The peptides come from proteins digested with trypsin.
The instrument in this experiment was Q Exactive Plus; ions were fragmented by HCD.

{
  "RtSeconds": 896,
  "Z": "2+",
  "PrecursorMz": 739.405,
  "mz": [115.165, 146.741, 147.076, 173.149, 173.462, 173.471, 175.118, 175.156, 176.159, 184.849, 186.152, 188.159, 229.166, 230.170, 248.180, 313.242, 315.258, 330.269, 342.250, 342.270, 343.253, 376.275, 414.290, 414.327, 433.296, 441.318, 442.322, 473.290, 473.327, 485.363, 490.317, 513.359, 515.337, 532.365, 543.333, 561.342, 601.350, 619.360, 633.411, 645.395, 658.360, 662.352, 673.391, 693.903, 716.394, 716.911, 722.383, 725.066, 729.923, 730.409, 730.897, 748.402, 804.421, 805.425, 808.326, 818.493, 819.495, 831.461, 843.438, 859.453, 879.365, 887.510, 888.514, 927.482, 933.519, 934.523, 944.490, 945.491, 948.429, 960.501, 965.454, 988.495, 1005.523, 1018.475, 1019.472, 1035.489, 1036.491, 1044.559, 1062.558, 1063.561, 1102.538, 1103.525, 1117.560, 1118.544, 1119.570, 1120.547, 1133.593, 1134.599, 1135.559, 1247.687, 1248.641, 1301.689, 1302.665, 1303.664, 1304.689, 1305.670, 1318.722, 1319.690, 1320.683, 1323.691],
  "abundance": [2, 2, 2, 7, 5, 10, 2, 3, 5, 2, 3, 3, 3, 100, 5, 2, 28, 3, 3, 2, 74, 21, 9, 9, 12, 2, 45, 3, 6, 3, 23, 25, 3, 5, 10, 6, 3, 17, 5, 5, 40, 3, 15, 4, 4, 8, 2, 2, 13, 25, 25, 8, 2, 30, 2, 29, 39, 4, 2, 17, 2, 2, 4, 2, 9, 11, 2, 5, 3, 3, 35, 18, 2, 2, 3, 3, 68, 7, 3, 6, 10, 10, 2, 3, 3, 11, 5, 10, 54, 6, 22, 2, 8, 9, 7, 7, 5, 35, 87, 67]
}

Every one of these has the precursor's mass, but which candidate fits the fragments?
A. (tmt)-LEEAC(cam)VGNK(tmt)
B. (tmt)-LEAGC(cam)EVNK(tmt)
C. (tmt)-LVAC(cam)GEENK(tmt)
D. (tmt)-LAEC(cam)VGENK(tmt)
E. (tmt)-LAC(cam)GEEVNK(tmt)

Pick C, (tmt)-LVAC(cam)GEENK(tmt). b and y ions matched in the spectrum: 7 for A, 7 for B, 16 for C, 10 for D and 7 for E.

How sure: very high
Labelled peaks: 230.170 is whole tag, 315.258 is a1, 343.253 is b1, 376.275 is y1, 414.327 is a2, 442.322 is b2, 473.290 is y2-NH3, 485.363 is a3, 490.317 is y2, 513.359 is b3, 601.350 is y3-H2O, 619.360 is y3, 645.395 is a4, 673.391 is b4, 730.409 is b5, 730.897 is parent-NH3++, 748.402 is y4, 805.425 is y5, 831.461 is a6, 859.453 is b6, 948.429 is y6-NH3, 960.501 is a7, 965.454 is y6, 988.495 is b7, 1018.475 is y7-H2O, 1019.472 is y7-NH3, 1036.491 is y7, 1102.538 is b8, 1135.559 is y8